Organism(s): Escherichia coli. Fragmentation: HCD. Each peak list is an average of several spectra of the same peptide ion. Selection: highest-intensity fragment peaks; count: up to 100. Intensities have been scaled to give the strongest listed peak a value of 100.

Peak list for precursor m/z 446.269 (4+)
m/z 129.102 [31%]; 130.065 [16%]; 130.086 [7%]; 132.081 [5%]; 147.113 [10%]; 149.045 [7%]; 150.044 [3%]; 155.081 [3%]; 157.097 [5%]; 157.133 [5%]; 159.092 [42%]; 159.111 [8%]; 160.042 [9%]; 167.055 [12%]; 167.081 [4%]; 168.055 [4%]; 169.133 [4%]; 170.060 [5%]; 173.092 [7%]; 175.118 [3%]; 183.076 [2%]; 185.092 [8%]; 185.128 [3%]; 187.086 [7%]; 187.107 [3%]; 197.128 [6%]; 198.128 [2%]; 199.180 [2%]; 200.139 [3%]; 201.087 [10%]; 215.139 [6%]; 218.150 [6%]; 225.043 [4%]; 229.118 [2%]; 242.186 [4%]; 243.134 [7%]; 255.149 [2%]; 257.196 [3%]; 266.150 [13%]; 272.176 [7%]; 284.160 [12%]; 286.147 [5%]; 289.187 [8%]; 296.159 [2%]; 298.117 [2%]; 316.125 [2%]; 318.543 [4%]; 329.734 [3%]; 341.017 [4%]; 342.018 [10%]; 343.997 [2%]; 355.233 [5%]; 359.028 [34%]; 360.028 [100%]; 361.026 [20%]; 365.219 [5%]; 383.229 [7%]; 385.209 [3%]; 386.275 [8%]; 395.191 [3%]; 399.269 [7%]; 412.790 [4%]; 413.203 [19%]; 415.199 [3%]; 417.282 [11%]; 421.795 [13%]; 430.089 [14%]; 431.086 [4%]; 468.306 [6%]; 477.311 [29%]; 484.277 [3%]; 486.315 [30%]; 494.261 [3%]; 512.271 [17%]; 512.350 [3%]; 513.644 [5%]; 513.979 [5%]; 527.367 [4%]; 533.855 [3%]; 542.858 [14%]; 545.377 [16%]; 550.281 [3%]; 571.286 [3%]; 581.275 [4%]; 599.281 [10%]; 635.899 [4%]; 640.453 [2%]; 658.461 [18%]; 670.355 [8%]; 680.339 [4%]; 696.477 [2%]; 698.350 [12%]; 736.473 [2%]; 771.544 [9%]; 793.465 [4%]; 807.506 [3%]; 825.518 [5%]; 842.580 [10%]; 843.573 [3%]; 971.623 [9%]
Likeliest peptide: VPSVEWIEALLKKAAK [high, 99%]
Cleavages seen: 14 of 15
Protein: 5-methyltetrahydropteroyltriglutamate--homocysteine methyltransferase (metE, P25665)
Protein positions: 698-713
Organism: Escherichia coli
Marked peaks: imm. W = 159.092; y1-H2O = 129.102; y9++ = 486.315; y9-H2O++ = 477.311; PSVE internal = 413.203; y6 = 658.461; b5 = 512.271; y5 = 545.377; y10++ = 542.858; y8++ = 421.795; b3-H2O = 266.150; b3 = 284.160; b6 = 698.350; y4 = 417.282; PSVEW internal = 599.281; y1 = 147.113; y8 = 842.580; y7 = 771.544; y9 = 971.623; y7++ = 386.275; y3 = 289.187; a6 = 670.355; y1-NH3 = 130.086; b4 = 383.229; y4-H2O = 399.269; b2 = 197.128; y2 = 218.150; b4-H2O = 365.219; a4 = 355.233; a2 = 169.133; y11++ = 635.899; b6-H2O = 680.339; y14++ = 793.465; y8 isotope = 843.573; a5 = 484.277; y2-H2O = 200.139; y6++ = 329.734; y10-H2O++ = 533.855; VEW internal = 415.199; b5-H2O = 494.261; b2 isotope = 198.128